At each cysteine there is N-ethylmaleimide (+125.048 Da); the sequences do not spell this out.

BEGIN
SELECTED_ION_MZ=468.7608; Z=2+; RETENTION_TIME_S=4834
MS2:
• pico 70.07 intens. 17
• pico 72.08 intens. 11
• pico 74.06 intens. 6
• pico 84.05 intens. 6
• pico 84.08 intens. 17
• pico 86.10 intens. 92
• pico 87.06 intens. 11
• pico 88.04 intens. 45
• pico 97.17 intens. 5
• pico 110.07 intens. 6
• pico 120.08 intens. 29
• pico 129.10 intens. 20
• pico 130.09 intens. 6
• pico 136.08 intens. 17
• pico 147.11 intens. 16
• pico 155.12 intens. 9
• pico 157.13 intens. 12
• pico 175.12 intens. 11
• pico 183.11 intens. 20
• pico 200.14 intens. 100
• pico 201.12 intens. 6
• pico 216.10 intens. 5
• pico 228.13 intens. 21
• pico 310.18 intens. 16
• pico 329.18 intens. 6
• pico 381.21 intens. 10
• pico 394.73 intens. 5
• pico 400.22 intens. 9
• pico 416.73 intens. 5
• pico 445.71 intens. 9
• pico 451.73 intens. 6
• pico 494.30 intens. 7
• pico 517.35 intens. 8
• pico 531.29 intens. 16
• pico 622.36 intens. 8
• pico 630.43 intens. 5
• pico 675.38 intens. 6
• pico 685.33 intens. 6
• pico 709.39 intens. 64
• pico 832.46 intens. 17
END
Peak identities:
| m/z | ion |
|---|---|
| 147.11 | y1 +K |
| 310.18 | y2 +Y |
| 381.21 | y3 +A |
| 494.30 | y4 +L |
| 622.36 | y5 +Q |
| 709.39 | y6 +S |
| 228.13 | b2 +NL |
| 129.10 | y1-H2O |
| 130.09 | y1-NH3 |
| 87.06 | a1 |
| 200.14 | a2 |
| 183.11 | int(LS-H2O) |
| 201.12 | int(LS) |
| 216.10 | int(SQ) |
| 329.18 | int(LSQ) |
| 400.22 | int(SQLA) |
| 84.05 | Q-NH3 immonium |
| 84.08 | K-NH3 immonium |
| 86.10 | L/I immonium |
| 136.08 | Y immonium |
Likeliest peptide: NLSQLAYK
Est. probability: 99%
Elemental formula: C42H69N11O13 | Monoisotopic mass: 935.5076 Da | Precursor mass error: -0.6 ppm | Share of listed intensity explained: 66% | Backbone bonds with an ion: 6 of 7 | Measured neutral mass: 935.507 Da | Residues whose order the peaks leave open: N1-L2

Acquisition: Species of origin: Drosophila melanogaster. Recorded for this sample: strain: S2R+; material: cells; genotype: control knockdown (lacZ dsRNA). Digestion enzyme: trypsin. Instrument used: Q Exactive Plus. Fragmentation used: HCD.